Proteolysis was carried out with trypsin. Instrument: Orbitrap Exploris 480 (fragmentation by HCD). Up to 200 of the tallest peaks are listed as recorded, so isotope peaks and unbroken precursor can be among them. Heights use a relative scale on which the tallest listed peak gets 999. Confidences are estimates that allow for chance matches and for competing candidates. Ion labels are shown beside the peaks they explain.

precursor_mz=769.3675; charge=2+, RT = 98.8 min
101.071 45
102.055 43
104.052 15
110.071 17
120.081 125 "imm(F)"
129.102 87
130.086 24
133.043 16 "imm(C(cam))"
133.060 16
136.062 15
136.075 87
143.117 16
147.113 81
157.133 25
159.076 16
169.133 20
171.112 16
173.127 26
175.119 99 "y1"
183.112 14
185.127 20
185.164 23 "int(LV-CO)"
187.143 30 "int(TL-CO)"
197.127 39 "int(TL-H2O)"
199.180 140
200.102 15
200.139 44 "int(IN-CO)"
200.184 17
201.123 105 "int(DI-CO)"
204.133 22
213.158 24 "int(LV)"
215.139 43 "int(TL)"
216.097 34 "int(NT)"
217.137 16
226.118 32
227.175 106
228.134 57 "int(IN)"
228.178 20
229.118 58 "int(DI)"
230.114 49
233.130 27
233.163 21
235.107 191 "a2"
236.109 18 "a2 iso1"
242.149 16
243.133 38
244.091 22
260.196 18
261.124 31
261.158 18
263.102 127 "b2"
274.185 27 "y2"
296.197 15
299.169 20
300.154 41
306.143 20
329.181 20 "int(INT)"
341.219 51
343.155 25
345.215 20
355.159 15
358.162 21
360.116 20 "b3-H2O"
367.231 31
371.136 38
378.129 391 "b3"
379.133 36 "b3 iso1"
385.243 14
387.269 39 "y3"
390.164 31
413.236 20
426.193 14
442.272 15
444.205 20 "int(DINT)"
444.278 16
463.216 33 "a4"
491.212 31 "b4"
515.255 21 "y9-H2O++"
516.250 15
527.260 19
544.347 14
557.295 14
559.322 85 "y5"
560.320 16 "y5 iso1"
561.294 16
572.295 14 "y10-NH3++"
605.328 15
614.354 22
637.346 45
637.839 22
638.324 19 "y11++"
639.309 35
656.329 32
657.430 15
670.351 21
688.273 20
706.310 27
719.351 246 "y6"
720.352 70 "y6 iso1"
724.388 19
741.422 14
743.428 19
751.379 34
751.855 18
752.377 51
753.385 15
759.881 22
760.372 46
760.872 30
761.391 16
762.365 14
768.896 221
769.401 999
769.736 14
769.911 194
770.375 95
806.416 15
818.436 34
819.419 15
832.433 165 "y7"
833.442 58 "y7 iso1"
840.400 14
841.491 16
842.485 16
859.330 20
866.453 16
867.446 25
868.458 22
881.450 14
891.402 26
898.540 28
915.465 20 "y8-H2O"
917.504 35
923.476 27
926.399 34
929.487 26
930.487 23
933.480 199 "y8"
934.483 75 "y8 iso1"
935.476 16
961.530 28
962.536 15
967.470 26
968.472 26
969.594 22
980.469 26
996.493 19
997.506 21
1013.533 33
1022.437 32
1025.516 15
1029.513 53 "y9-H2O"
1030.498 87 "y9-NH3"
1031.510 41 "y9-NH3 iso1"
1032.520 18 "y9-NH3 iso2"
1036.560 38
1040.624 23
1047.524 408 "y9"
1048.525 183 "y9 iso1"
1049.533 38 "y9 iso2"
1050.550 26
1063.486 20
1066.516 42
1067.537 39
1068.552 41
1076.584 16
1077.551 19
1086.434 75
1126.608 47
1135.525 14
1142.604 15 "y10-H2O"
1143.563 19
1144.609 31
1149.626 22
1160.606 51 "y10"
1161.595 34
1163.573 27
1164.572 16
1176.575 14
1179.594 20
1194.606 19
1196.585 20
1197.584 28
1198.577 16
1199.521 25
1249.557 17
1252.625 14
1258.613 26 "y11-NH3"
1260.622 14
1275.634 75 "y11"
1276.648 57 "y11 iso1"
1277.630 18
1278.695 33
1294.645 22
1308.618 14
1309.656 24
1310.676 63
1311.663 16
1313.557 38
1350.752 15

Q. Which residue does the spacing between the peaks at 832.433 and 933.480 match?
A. The step is 101.047; threonine (T) has residue mass 101.048 and matches it.

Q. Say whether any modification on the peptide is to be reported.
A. Yes; carbamidomethylation on C8.

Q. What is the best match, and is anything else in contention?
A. {"DFDINTLC(cam)GDLVR": "very strong"}

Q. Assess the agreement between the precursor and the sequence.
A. The deviation from the calculated m/z of 769.3694 is -2.5 ppm.

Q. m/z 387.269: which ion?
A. m/z 387.269 = y3; the last 3 residues (LVR), charge 1+.